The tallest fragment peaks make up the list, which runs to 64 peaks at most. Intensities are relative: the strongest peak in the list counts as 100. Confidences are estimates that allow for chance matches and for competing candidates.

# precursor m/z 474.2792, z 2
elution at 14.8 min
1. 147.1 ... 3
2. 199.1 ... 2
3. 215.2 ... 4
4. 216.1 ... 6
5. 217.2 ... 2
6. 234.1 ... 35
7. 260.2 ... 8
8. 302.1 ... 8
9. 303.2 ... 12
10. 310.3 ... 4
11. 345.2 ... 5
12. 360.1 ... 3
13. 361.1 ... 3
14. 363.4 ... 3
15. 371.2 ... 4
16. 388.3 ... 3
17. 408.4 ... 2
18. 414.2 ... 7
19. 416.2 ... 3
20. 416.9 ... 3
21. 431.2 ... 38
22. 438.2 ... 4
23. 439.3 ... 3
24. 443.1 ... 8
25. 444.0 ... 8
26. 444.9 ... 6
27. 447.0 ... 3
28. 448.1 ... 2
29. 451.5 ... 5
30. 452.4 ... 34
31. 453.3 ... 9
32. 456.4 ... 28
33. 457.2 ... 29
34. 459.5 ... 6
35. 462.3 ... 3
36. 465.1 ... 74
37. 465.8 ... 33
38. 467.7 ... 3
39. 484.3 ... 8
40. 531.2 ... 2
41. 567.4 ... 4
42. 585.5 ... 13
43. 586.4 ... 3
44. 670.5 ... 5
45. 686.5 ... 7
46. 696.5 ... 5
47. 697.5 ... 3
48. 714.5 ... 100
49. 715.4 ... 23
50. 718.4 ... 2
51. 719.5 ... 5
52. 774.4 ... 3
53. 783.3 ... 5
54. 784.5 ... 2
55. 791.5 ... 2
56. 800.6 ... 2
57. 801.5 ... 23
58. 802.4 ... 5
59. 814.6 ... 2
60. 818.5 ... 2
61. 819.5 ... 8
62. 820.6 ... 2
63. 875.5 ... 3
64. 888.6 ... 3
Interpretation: RTLLTESK
Confidence in the match: 0.99
Formula: C40H74N12O14
Matched intensity: 51%
Protein match: Phosphoglucomutase (pgcA, P18159)
Protein positions: 503-510
Organism: Bacillus subtilis
Fragment assignments: 147.1 -> y1, 234.1 -> y2, 345.2 -> y3-H2O, 371.2 -> b3, 456.4 -> a4, 465.1 -> precursor-H2O^2, 484.3 -> b4, 567.4 -> b5-H2O, 585.5 -> b5, 586.4 -> b5 13C, 696.5 -> b6-H2O, 714.5 -> b6, 715.4 -> b6 13C, 774.4 -> y7-NH3, 791.5 -> y7, 801.5 -> b7, 802.4 -> b7 13C

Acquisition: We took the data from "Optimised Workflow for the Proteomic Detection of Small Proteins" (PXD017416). Sampled organism(s): Bacillus subtilis subsp. subtilis str. 168. Proteins were cut into peptides with trypsin. Fragmentation mode: CID. The fragment scans are low resolution (about ±0.5 m/z).